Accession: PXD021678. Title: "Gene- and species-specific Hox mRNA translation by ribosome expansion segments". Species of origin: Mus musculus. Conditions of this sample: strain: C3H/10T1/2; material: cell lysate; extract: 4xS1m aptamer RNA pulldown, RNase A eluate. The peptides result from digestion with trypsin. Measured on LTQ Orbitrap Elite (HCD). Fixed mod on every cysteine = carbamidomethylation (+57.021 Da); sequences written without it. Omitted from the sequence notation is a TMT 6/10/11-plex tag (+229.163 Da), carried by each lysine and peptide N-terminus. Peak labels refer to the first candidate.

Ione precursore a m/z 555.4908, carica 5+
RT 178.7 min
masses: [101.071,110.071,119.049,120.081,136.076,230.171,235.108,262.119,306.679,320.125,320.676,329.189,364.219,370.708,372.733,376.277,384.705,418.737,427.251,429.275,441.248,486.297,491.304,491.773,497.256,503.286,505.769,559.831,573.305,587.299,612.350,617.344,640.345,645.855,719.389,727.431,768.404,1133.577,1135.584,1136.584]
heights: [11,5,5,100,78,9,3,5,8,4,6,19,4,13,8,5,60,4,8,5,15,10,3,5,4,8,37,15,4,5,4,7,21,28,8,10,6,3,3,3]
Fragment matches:
m/z 101.071: immonium Q
m/z 110.071: immonium H
m/z 120.081: immonium F
m/z 136.076: immonium Y
m/z 230.171: whole tag
m/z 262.119: FN internal
m/z 320.125: FGD internal
m/z 320.676: b3^2+
m/z 364.219: y4-17^2+
m/z 372.733: y4^2+
m/z 376.277: y1
m/z 384.705: b4^2+
m/z 429.275: y5^2+
m/z 441.248: b5^2+
m/z 486.297: y6^2+
m/z 491.304: y2
m/z 497.256: b6-17^2+
m/z 503.286: b2
m/z 505.769: b6^2+
m/z 559.831: y7^2+
m/z 587.299: b7^2+
m/z 612.350: a3
m/z 617.344: y8^2+
m/z 640.345: b3
m/z 645.855: y9^2+
m/z 719.389: y10^2+
m/z 727.431: y4-17
m/z 768.404: b4
Rank 1: ICHQIEYYFGDFNLPRDK
Certainty: confident
Mods: only the fixed ones | Formula: C122[13C]8H191N29[15N]2O34S | Theoretical neutral mass: 2772.4100 Da | Error: +2.8 ppm | Intensity explained: 86% | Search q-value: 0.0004 | Source protein: Lupus La protein homolog (Ssb, P32067) | Protein positions: 17-34 | Protein's organism: Mus musculus | Measured neutral mass: 2772.418 Da